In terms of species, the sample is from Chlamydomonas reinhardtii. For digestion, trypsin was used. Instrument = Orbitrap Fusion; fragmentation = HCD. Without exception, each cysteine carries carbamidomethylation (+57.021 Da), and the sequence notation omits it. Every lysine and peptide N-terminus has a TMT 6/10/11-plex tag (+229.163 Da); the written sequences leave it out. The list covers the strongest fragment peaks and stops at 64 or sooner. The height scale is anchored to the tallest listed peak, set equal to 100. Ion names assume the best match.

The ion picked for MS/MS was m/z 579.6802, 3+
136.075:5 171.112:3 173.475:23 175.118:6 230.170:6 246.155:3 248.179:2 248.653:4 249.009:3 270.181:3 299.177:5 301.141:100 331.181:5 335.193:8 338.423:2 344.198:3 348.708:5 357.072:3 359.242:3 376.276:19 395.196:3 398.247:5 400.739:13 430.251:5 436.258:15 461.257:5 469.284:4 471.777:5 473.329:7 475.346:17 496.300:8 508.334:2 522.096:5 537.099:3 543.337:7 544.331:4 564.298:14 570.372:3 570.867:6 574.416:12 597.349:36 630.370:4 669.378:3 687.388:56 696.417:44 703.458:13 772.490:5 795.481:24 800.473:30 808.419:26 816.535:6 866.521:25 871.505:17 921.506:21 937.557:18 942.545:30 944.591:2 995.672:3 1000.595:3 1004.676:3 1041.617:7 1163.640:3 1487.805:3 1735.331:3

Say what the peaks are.
y1 (175.118), y2 (246.155), y3 (359.242), y4 (496.300), y4++ (248.653), y5 (597.349), y5++ (299.177), y6 (696.417), y6++ (348.708), y7 (795.481), y7++ (398.247), y8 (866.521), y9 (937.557), y9++ (469.284), b2 (430.251), b3 (543.337), b4 (630.370), b5 (687.388), b6 (800.473), b7 (871.505), b8 (942.545), b9 (1041.617), b5-H2O (669.378), GL internal (171.112), AVV internal (270.181), cleaved tag (230.170)

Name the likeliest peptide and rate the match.
EAISGLAAVVTHLAR [high, 99%]

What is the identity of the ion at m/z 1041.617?
The annotation at m/z 1041.617 is b9, which stands for the first 9 residues (EAISGLAAV), charge 1+.

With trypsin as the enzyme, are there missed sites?
Missed sites: 0.